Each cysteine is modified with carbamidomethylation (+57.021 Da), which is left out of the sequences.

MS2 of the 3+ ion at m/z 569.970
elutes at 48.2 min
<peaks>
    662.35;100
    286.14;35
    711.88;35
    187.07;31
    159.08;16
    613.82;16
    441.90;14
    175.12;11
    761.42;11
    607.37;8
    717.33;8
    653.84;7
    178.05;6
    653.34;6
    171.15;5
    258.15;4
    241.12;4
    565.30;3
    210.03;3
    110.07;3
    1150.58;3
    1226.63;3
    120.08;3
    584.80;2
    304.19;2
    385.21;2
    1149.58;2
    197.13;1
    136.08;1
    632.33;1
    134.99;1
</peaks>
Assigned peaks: 136.08: Imm-Y, 159.08: a2, 175.12: y1, 187.07: b2, 197.13: internal VP, 258.15: a3, 286.14: b3, 304.19: y4++, 385.21: b4, 565.30: y8++, 607.37: y4, 613.82: y9++, 653.34: y10-H2O++, 653.84: y10-NH3++, 662.35: y10++, 711.88: y11++, 717.33: internal PPYMLD, 761.42: y12++, 1226.63: y9
Proposed sequence: DAVVPPYMLDLYRR (99%)
Formula: C78H122N20O21S
Protein match: Bone morphogenetic protein 2 (BMP2, P12643)
Measured neutral mass: 1706.888 Da
Order not fixed by the main ion series: D1-A2, Y7-D10, L11-R13

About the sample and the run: The sample material stems from Homo sapiens. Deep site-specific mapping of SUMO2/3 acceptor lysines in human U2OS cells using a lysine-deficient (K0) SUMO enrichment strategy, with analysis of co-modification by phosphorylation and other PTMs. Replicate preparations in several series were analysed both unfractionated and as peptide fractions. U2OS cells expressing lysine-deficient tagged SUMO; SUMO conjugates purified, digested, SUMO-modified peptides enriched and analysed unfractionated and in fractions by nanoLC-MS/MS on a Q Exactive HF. Recorded for this sample: strain: U2OS; material: cells; method: Q Exactive HF; fraction: F5. The sample was digested using trypsin. The spectra were recorded with HCD fragmentation.